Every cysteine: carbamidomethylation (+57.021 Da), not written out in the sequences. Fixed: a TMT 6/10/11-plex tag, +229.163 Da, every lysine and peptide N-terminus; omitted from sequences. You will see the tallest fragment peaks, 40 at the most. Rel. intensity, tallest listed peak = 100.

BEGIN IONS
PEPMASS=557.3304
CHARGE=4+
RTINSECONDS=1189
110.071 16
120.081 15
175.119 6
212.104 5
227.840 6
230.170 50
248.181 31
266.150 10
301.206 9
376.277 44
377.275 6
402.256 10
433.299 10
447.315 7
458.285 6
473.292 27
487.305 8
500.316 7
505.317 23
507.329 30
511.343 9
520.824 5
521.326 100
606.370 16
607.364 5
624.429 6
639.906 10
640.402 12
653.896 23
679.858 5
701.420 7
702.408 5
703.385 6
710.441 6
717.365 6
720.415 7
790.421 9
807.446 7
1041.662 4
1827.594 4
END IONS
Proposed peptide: ATAPNKPPALSNTEK (99%)
PTMs: only the fixed ones
Calculated mass: 2225.2988 Da
Mass error: -2.8 ppm
Matched intensity: 66%
Protein: Low-density lipoprotein receptor-related protein 11 (LRP11, Q86VZ4)
Protein's organism: Homo sapiens
Stretches of unproven order: P4-K6, P7-A9
Matched peaks: internal PN 212.10, intact tag 230.17, internal PPA 266.15, b1 301.21, y1 376.28, b2 402.26, b3 473.29, y2-18 487.31, y2 505.32, b6^2 521.33, y3 606.37, internal APNK 640.40, b9^2 653.90, y4-18 702.41, y4-17 703.39, b10^2 710.44, y4 720.42, y5-17 790.42, y5 807.45, b6 1041.66

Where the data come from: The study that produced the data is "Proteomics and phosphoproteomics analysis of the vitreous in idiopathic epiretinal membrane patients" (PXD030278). Species sampled: Homo sapiens. The sample: material: vitreous humor. Proteins were subjected to digestion with trypsin. Measured on Orbitrap Exploris 480 (HCD).